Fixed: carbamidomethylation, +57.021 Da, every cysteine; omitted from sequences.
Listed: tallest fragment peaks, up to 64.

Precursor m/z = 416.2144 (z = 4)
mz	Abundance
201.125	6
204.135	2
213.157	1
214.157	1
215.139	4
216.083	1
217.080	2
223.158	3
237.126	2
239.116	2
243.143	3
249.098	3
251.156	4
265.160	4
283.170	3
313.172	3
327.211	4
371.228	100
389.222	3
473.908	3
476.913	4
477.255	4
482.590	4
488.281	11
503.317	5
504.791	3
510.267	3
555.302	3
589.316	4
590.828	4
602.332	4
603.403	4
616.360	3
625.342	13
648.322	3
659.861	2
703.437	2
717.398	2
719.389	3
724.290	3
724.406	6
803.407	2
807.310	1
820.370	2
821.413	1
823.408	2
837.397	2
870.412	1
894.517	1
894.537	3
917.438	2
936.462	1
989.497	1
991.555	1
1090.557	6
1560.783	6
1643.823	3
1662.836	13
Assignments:
* 217.080 = b2
* 313.172 = y5++
* 389.222 = y3
* 482.590 = y13+++
* 488.281 = y4
* 504.791 = y9++
* 555.302 = y10++
* 590.828 = y11++
* 625.342 = y5
* 724.406 = y6
* 894.517 = y8
* 1560.783 = y14
Possible sequences:
* TDQHATNGIVHVVDR (almost certain)
Modifications: none; Elemental formula: C69H112N24O24; Theoretical neutral mass: 1660.8281 Da; Precursor error: +0.2 ppm; Bond coverage: 10 of 14; Measured neutral mass: 1660.828 Da; Order not shown by the fragments: Q3-H4, G8-I9, V13-R15

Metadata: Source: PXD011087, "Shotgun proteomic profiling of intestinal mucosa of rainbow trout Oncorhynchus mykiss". Sample: Oncorhynchus mykiss. Recorded for this sample: material: posterior intestinal mucosa; treatment: mock exposure (sterile tryptic soya broth); time: 3 days post exposure; extract: FASP tryptic digest. Protease for the digest: trypsin. Spectrometer: TripleTOF 5600.